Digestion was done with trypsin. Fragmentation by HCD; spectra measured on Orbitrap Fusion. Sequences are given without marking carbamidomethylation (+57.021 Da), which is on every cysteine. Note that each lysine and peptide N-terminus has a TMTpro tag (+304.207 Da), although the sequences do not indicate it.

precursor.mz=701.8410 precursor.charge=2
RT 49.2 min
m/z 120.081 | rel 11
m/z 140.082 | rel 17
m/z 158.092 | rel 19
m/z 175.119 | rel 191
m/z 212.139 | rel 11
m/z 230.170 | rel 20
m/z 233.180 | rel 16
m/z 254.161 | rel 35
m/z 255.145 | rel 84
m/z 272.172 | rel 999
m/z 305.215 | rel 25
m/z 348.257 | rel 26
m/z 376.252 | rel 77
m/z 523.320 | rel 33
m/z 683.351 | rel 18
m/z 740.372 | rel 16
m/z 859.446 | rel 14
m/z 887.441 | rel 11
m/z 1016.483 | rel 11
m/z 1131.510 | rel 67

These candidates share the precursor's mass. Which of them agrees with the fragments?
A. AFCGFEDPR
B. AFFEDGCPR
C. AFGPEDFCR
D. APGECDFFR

Option: A; peptide: AFCGFEDPR.

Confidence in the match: confident
Fragment matches:
- immonium F, 120.081
- y1-17, 158.092
- y1, 175.119
- y2-18, 254.161
- y2-17, 255.145
- y2, 272.172
- whole tag, 305.215
- a1, 348.257
- b1, 376.252
- b2, 523.320
- b3, 683.351
- b4, 740.372
- a5, 859.446
- b5, 887.441
- b6, 1016.483
- b7, 1131.510